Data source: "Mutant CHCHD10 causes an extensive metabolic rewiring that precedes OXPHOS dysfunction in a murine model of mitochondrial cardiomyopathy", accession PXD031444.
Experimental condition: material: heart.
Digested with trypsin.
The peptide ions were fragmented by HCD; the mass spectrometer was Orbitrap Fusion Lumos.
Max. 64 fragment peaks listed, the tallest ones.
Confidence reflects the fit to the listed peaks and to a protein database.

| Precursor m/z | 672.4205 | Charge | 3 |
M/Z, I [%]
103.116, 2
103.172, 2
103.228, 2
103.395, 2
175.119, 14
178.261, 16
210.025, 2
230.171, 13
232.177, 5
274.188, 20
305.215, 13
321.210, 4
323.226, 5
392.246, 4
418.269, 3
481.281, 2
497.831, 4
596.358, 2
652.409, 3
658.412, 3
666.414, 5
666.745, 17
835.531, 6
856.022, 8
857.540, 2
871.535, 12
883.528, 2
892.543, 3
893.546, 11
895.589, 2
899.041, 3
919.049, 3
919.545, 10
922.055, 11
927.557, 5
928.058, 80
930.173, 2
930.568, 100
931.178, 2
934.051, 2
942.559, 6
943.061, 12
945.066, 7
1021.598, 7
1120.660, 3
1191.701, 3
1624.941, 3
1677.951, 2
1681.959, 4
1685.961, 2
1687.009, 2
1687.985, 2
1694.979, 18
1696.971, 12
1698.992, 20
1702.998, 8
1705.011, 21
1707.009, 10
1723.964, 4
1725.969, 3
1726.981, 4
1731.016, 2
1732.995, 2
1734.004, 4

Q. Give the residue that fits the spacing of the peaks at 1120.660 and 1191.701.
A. Peak-to-peak difference 71.041; matches alanine (A), residue mass 71.037.

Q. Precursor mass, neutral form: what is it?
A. Applying (m/z − 1.00728) × 3 yields 2014.240 Da.

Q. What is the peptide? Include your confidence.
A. (+304.21)-SK(+304.21)AVGEK(+304.21)EVR
Probability: 99%

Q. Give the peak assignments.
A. 274.188 [y2], 666.745 [parent-NH3+++], 175.119 [y1], 305.215 [cleaved tag], 871.535 [b8++], 1021.598 [y6], 835.531 [y4], 666.414 [parent-H2O+++], 497.831 [b4++], 392.246 [b1], 1191.701 [y8], 1120.660 [y7], 418.269 [y4++], 596.358 [y8++], 895.589 [b3]

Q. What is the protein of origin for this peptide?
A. NADH dehydrogenase [ubiquinone] 1 alpha subcomplex subunit 9, mitochondrial (Ndufa9, Q9DC69), residues 183 to 192.

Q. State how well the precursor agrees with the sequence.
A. The m/z should be 672.4192 in theory, so the error is +2.0 ppm.

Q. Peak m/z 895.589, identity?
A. Identity of m/z 895.589: b3 - the first 3 residues (SKA), charge 1+.

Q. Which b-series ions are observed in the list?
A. b1, b3, b4 and b8.